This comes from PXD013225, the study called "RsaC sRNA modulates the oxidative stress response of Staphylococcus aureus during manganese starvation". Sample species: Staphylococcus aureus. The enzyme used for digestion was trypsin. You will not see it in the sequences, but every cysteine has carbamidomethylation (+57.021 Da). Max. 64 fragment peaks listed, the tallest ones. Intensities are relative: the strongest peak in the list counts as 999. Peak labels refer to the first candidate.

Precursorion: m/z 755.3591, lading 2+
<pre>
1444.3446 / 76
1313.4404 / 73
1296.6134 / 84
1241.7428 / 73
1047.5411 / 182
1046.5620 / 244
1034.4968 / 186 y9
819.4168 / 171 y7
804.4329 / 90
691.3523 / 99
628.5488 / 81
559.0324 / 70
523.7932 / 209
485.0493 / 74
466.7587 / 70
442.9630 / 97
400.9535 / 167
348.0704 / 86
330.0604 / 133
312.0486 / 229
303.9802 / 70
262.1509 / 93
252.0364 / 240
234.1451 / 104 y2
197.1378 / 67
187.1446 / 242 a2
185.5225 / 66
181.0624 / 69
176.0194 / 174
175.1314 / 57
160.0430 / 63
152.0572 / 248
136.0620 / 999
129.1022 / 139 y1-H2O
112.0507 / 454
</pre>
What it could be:
* TINM(ox)TNEEVEVSK	90%
Monoisotopic mass: 1508.7028 Da
Precursor error: +0.5 ppm
Matched intensity: 15%
Bonds covered: 3 of 12
Precursor neutral mass: 1508.704 Da
Order taken from the database: T1-M4, T5-N6, E7-V11, S12-K13